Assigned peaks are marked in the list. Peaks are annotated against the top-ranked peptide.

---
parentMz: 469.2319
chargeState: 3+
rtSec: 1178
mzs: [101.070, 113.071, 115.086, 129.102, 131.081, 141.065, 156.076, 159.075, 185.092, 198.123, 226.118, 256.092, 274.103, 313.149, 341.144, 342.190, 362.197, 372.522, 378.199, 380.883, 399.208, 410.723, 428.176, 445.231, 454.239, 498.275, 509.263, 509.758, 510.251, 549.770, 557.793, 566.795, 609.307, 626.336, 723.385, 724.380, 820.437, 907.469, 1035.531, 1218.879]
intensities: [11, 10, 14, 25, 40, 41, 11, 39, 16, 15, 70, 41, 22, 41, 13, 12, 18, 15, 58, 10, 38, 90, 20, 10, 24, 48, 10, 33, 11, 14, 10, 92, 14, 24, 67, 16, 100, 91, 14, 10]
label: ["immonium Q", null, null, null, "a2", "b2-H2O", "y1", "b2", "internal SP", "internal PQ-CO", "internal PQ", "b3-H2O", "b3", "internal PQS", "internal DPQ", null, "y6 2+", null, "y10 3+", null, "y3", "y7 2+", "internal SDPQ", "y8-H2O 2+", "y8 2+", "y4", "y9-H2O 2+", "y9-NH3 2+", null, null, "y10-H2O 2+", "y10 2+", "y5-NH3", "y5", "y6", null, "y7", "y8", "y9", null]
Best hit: ASDPQSPPQVSRH
Estimated confidence: confident
Modified residues: none | Molecular formula: C58H92N20O21 | Error: -0.5 ppm | Share of listed intensity explained: 89% | Bonds covered: 10 of 12 | Measured neutral mass: 1404.674 Da | Order not fixed by the main ion series: A1-S2, S11-R12

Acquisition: Sample organism: Homo sapiens. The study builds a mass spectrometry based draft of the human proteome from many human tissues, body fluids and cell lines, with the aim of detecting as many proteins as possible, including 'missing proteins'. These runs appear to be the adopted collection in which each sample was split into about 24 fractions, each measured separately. Note that fragmentation was by HCD.